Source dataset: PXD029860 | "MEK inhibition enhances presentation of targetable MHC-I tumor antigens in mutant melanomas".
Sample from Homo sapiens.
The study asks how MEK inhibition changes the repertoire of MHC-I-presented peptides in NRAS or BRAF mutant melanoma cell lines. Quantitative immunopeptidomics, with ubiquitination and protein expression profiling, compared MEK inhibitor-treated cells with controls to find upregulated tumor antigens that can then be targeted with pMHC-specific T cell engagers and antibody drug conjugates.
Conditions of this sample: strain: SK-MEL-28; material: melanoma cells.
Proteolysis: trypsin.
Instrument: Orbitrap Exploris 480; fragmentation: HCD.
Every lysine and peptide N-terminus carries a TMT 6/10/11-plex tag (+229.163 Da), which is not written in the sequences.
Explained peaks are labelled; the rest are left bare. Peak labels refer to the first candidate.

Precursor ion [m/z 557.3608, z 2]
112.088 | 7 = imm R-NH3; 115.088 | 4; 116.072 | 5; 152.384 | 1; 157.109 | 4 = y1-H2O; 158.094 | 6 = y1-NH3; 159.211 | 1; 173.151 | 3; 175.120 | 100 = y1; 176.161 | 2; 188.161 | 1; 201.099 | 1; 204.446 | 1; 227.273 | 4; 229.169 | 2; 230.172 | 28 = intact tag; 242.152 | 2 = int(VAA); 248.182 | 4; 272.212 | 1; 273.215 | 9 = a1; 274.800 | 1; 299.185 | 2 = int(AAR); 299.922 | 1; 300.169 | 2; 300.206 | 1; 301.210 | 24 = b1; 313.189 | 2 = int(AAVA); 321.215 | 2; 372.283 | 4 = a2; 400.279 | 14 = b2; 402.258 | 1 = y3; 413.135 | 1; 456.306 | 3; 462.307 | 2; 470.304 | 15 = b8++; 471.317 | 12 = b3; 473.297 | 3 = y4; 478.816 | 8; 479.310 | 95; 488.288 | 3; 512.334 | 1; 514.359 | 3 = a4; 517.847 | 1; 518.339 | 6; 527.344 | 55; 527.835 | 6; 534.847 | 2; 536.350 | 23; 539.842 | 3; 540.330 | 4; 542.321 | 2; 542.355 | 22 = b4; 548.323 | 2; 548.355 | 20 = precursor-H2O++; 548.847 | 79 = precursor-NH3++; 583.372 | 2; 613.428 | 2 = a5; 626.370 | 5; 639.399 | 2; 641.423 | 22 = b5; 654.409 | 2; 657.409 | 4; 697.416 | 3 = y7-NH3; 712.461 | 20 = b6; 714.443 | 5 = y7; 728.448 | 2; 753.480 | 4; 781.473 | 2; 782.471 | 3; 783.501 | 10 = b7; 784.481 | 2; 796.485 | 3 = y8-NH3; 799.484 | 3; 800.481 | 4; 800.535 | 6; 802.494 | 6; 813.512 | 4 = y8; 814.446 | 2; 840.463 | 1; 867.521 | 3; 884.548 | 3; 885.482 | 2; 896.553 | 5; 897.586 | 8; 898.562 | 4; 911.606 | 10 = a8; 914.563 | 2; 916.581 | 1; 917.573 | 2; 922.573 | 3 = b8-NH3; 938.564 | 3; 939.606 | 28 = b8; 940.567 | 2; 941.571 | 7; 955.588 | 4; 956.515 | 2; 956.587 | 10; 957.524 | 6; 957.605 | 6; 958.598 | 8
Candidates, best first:
- AVAAVAARR (prob. 99%)
PTMs: only the fixed ones | Theoretical neutral mass: 1112.6981 Da | Protein's organism: Homo sapiens | Cleavage: one end was not made by the enzyme | Residues whose order the peaks leave open: none